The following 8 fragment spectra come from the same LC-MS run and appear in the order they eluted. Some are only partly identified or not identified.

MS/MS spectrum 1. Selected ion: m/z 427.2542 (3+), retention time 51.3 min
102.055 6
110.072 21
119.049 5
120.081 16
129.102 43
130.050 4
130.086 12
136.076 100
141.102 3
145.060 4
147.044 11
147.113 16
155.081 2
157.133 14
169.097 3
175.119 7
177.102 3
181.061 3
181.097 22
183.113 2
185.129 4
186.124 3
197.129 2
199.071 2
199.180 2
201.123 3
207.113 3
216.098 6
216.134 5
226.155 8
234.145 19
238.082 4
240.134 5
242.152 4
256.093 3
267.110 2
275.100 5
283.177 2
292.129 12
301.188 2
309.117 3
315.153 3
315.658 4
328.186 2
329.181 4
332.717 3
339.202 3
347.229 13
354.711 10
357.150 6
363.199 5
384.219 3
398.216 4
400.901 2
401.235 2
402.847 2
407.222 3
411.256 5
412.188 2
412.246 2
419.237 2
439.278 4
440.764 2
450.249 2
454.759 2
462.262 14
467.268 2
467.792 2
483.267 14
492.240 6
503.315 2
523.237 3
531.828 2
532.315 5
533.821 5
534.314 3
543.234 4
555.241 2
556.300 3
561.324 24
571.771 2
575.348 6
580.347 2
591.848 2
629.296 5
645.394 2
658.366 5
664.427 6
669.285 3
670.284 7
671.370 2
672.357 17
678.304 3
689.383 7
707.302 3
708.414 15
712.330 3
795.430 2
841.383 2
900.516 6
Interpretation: GGVHVK[Carbamidomethyl]LANLSK - 80%; else GGVH[Carbamidomethyl]VKLANLSK - 10%
Localization is not certain.
From protein: Creatine kinase M-type (Ckm, P07310)
Fragment matches (best match): 129.102 is y1-H2O; 110.072 is immonium H; 234.145 is y2; 147.113 is y1; 347.229 is y3; 130.086 is y1-NH3; 533.821 is y9++; 532.315 is y5; 216.134 is y2-H2O; 186.124 is a3; 450.249 is b5; 645.394 is y6; 467.268 is b9++; 401.235 is b8-H2O++

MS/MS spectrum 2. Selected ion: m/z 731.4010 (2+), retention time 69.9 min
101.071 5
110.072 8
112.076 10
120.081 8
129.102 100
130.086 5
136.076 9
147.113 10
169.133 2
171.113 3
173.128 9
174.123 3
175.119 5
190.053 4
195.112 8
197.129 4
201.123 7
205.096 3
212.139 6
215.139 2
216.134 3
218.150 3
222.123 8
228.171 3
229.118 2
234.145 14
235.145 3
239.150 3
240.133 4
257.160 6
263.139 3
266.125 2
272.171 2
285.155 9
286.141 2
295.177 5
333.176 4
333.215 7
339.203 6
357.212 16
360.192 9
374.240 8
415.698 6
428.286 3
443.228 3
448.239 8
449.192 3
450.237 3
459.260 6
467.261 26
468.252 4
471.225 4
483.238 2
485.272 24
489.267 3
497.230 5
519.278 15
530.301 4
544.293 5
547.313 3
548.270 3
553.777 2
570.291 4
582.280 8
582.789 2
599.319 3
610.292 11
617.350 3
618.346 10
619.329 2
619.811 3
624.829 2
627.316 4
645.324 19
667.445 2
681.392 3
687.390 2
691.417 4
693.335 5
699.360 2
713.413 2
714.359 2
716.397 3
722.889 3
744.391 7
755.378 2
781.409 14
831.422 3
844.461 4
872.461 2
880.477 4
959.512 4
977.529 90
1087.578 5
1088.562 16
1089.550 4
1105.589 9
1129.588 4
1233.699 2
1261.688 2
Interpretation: no confident match

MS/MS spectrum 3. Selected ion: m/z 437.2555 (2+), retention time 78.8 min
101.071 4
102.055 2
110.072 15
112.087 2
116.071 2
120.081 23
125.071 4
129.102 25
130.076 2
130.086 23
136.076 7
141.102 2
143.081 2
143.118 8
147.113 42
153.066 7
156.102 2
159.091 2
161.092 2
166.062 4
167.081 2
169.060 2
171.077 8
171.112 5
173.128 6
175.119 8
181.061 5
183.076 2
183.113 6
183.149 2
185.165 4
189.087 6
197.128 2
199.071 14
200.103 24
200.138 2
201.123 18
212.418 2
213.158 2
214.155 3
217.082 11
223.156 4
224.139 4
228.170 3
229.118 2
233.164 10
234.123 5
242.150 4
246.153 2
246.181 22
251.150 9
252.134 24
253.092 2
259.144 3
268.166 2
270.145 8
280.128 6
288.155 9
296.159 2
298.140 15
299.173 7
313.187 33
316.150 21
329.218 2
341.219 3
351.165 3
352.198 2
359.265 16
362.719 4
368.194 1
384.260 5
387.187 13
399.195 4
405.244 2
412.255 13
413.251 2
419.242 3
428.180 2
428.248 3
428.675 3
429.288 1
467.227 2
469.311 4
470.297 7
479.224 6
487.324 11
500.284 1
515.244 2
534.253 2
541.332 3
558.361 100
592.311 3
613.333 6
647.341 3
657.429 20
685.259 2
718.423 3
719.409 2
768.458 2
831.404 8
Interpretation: [Formyl]-STVAQLVK - 85%
Precursor error: -0.3 ppm
From protein: ATP synthase F(1) complex subunit alpha, mitochondrial (Atp5f1a, Q03265)
Stretches of unproven order: S1-T2
Fragment matches: 558.361 is y5; 147.113 is y1; 313.187 is int. AQL; 129.102 is y1-H2O; 200.103 is int. AQ; 130.086 is y1-NH3; 246.181 is y2; 316.150 is b3; 657.429 is y6; 201.123 is int. TV; 359.265 is y3; 298.140 is b3-H2O; 199.071 is b2-H2O; 387.187 is b4; 412.255 is int. VAQL; 487.324 is y4; 217.082 is b2; 288.155 is a3; 143.118 is int. VA-CO; 299.173 is int. VAQ; 470.297 is y4-NH3; 173.128 is int. TV-CO; 189.087 is a2; 183.113 is int. TV-H2O; 171.112 is int. VA; 469.311 is y4-H2O; 185.165 is int. LV-CO; 242.150 is int. QL; 101.071 is immonium Q; 341.219 is int. QLV; 541.332 is y5-NH3; 228.170 is y2-H2O; 428.248 is prec-H2O++; 214.155 is int. QL-CO; 213.158 is int. LV; 515.244 is b5; 329.218 is y6++

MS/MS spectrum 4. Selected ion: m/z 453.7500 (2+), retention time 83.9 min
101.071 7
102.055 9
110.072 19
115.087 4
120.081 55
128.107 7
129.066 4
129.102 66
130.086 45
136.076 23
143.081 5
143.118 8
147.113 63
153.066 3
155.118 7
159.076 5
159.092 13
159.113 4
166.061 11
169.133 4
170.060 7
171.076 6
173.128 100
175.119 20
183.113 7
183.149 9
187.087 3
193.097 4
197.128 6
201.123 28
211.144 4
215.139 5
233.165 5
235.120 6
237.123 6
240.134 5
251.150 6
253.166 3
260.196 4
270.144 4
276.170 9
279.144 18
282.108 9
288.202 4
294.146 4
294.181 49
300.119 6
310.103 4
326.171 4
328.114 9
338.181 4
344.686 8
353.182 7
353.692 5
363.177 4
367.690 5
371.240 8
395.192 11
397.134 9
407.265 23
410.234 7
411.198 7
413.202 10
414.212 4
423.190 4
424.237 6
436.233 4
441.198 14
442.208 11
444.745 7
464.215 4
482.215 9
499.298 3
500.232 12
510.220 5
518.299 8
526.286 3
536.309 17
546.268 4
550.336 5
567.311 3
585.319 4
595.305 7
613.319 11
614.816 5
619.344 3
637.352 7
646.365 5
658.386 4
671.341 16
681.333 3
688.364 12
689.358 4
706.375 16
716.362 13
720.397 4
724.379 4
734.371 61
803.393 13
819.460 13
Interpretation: SLS[Dehydrated]TELFK - 40%; else SLS[Dehydrated]TEIFK - 40%; else SLST[Dehydrated]ELFK - 10%
Fragment matches (best match): 173.128 is a2; 129.102 is y1-H2O; 147.113 is y1; 120.081 is immonium F; 294.181 is y2; 130.086 is y1-NH3; 201.123 is b2; 407.265 is y3; 536.309 is y4; 706.375 is y6; 819.460 is y7; 688.364 is y6-H2O; 500.232 is b5; 613.319 is b6; 413.202 is int. LS[Dehydrated]TE; 276.170 is y2-H2O; 282.108 is int. S[Dehydrated]TE-H2O; 102.055 is immonium E; 344.686 is y6-H2O++; 518.299 is y4-H2O; 595.305 is b6-H2O; 444.745 is prec-H2O++; 637.352 is y5; 183.113 is b2-H2O; 410.234 is y7++; 353.182 is b4-H2O; 300.119 is int. S[Dehydrated]TE; 171.076 is int. S[Dehydrated]T; 143.081 is int. S[Dehydrated]T-CO; 353.692 is y6++; 270.144 is b3; 153.066 is int. S[Dehydrated]T-H2O; 619.344 is y5-H2O

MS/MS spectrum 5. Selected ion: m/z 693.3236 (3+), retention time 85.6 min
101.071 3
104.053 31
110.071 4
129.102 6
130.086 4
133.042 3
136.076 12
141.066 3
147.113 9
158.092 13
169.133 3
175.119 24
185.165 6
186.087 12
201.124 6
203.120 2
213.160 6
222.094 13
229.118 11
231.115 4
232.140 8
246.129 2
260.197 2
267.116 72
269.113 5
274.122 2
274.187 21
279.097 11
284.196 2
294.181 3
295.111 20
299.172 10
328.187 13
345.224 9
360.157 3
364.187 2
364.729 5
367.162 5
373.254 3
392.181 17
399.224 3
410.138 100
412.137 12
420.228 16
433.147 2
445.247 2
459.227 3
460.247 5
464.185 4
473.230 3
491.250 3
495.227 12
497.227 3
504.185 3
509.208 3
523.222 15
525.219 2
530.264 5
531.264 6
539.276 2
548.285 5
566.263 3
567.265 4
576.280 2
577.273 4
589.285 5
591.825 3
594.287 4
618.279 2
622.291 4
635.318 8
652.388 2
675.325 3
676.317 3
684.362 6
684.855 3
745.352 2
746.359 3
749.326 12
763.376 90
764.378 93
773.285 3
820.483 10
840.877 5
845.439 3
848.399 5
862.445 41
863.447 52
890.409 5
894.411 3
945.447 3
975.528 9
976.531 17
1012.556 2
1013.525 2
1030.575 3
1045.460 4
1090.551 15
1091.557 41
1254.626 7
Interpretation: NALVSHLDGTTPVC[Carbamidomethyl]EDIGR with an aluminium ion in place of three protons (+23.958 Da) (unlocalised) - 40%
Fragment matches: 175.119 is y1; 158.092 is a2; 749.326 is y6; 186.087 is b2; 299.172 is b3; 345.224 is y3; 232.140 is y2; 890.409 is y16++; 460.247 is y4; 840.877 is y15++; 848.399 is y7; 589.285 is y5; 567.265 is b11++; 110.071 is immonium H; 945.447 is y8; 133.042 is immonium C(cam); 473.230 is y8++; 745.352 is b14++

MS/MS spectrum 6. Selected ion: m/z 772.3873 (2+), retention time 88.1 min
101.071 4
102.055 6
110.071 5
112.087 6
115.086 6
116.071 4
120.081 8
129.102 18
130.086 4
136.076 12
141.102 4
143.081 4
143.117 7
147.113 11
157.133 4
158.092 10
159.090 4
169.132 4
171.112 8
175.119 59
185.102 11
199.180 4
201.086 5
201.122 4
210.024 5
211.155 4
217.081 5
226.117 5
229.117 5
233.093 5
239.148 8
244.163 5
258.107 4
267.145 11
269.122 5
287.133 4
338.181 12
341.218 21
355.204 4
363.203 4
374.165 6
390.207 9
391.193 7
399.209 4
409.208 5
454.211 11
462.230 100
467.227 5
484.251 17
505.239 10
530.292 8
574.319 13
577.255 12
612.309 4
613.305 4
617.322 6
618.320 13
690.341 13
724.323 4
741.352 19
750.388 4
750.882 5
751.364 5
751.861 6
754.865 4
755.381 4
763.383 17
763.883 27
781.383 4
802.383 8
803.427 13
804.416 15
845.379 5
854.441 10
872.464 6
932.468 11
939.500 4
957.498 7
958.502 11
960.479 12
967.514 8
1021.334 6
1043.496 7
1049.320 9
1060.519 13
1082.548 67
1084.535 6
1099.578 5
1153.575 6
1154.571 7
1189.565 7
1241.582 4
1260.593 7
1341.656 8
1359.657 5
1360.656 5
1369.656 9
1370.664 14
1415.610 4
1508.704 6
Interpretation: [Formyl]-RVAEQELLDASER - 90%
Precursor error: -2.4 ppm
From protein: Myosin-4 (Myh4, Q5SX39)
Stretches of unproven order: S11-E12
Fragment matches: 462.230 is y4; 1082.548 is b9; 175.119 is y1; 763.883 is prec-NH3++; 741.352 is b6; 484.251 is b4; 763.383 is prec-H2O++; 1370.664 is b12 M+1; 803.427 is y7; 1060.519 is y9; 690.341 is y6; 338.181 is b3-NH3; 577.255 is y5; 267.145 is b2-NH3; 185.102 is b1; 932.468 is y8; 158.092 is y1-NH3; 854.441 is b7; 1369.656 is b12; 1341.656 is y12-H2O; 171.112 is int. VA; 967.514 is b8; 391.193 is y3; 143.117 is int. VA-CO; 1260.593 is y11; 1189.565 is y10; 1043.496 is y9-NH3; 1154.571 is b10 M+1; 102.055 is immonium E; 374.165 is y3-NH3; 1153.575 is b10; 112.087 is immonium R-NH3; 217.081 is int. SE; 467.227 is b4-NH3; 201.086 is int. AE; 1360.656 is y12 M+1; 1359.657 is y12; 229.117 is int. LD; 287.133 is y2-NH3; 724.323 is b6-NH3; 201.122 is int. LD-CO; 355.204 is b3; 258.107 is int. EQ; 612.309 is b5; 101.071 is immonium Q

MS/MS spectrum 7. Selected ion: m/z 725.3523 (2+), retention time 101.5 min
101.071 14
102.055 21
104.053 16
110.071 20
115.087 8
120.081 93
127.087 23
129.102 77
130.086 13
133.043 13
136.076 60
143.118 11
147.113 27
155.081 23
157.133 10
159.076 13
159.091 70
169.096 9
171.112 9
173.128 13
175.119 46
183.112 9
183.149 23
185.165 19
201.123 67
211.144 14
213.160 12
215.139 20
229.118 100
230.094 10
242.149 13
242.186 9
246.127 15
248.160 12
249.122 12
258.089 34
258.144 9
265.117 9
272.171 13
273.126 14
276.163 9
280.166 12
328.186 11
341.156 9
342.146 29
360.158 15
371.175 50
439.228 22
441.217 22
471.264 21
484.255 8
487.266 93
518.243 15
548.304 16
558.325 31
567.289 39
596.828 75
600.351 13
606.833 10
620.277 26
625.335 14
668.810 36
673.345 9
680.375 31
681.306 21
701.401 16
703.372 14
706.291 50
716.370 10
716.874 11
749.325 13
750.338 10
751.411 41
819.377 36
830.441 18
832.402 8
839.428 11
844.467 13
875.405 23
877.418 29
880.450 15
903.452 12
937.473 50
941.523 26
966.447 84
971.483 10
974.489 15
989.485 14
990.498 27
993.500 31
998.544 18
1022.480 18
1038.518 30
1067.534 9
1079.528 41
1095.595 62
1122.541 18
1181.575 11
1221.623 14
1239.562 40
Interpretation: LPC[Carbamidomethyl]IFIC[Propionamide]ENNR - 70%
Fragment matches: 120.081 is immonium F; 966.447 is y7; 371.175 is b3; 706.291 is y5; 175.119 is y1; 1079.528 is y8; 1239.562 is y9; 668.810 is y10++; 819.377 is y6; 620.277 is y9++; 183.149 is a2; 102.055 is immonium E; 518.243 is int. PC[Carbamidomethyl]IF; 211.144 is b2; 133.043 is immonium C(cam); 484.255 is b4

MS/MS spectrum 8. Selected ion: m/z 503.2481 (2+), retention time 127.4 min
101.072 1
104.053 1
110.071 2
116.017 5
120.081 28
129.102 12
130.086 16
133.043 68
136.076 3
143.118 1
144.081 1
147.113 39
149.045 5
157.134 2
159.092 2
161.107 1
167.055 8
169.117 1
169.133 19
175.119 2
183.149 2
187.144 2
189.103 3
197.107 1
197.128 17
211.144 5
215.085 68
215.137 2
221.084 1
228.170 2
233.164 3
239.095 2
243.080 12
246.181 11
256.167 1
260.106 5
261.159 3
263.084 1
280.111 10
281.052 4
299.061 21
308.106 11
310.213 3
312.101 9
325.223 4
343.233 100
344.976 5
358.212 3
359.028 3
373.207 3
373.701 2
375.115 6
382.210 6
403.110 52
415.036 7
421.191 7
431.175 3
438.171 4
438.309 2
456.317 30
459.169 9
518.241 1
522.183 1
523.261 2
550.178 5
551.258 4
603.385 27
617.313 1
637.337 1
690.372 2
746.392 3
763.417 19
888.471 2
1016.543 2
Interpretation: C[Pyro-carbamidomethyl]VC[Carbamidomethyl]FLPVK - 75%
Fragment matches: 343.233 is y3; 133.043 is immonium C(cam); 215.085 is a2; 403.110 is b3; 147.113 is y1; 456.317 is y4; 120.081 is immonium F; 603.385 is y5; 763.417 is y6; 169.133 is int. PV-CO; 197.128 is int. PV; 130.086 is y1-NH3; 129.102 is y1-H2O; 243.080 is b2; 246.181 is y2; 308.106 is int. C[Carbamidomethyl]F; 280.111 is int. C[Carbamidomethyl]F-CO; 421.191 is int. C[Carbamidomethyl]FL; 382.210 is y6++; 375.115 is a3; 550.178 is b4; 260.106 is int. VC[Carbamidomethyl]; 116.017 is a1; 211.144 is int. LP; 325.223 is y3-H2O; 233.164 is int. FL-CO; 261.159 is int. FL; 310.213 is int. LPV; 358.212 is int. FLP; 746.392 is y6-NH3; 183.149 is int. LP-CO; 373.701 is y6-NH3++; 438.309 is y4-H2O; 228.170 is y2-H2O; 518.241 is int. C[Carbamidomethyl]FLP; 522.183 is a4

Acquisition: Taxon: Mus musculus. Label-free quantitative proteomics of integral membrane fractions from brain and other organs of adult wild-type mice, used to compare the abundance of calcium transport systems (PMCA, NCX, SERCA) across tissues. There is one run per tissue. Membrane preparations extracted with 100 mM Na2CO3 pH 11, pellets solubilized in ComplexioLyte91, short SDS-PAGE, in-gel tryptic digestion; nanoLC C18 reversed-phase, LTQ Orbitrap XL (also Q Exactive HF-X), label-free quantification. Sample details: genotype: wild type; material: skeletal muscle; extract: integral membrane fraction (carbonate-extracted); time: adult. The protease used was trypsin.